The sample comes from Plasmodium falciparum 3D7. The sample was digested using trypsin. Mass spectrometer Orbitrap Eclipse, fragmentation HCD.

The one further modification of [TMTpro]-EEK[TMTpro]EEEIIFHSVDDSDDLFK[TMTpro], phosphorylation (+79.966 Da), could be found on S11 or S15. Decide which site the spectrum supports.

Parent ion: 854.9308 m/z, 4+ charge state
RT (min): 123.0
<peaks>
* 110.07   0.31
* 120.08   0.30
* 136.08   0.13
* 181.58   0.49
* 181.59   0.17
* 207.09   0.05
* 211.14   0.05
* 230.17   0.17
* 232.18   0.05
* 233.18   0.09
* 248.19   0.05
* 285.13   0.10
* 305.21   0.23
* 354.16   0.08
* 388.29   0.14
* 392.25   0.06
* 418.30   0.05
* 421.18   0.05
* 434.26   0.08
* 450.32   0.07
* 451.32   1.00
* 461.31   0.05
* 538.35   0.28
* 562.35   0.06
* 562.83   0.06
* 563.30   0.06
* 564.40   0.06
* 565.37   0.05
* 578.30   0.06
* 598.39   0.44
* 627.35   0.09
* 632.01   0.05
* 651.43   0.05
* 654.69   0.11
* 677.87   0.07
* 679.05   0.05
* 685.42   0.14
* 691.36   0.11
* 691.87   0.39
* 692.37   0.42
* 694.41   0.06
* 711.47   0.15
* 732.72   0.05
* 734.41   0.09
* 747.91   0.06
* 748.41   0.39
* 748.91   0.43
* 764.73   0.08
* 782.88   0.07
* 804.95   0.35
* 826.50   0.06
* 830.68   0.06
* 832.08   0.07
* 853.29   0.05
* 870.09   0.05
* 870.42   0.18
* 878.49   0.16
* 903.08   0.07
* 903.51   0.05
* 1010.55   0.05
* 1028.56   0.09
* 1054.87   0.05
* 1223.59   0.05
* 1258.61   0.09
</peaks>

Putting the modification on S11 matches y_6 at 1028.56 and y_8 at 1258.61; putting it on S15 does not. The position is S11, as in [TMTpro]-EEK[TMTpro]EEEIIFHS[Phospho]VDDSDDLFK[TMTpro].

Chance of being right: 95%
Marked peaks: y_1 = 451.32 | y_2 = 598.39 | y_3 = 711.47 | y_4 = 826.50 | y_6 = 1028.56 | y_8 = 1258.61 | b_1 = 434.26 | b_2 = 563.30 | b_4 2+ = 562.83 | b_5 2+ = 627.35 | b_6 2+ = 691.87 | b_7 2+ = 748.41 | b_8 2+ = 804.95 | b_9 2+ = 878.49 | y_6-H2O = 1010.55 | int(FH) = 285.13 | int(EK[TMTpro]) = 562.35 | H immonium = 110.07 | F immonium = 120.08 | cleaved tag = 305.21 | b_6 2+ isotope = 692.37 | b_7 2+ isotope = 748.91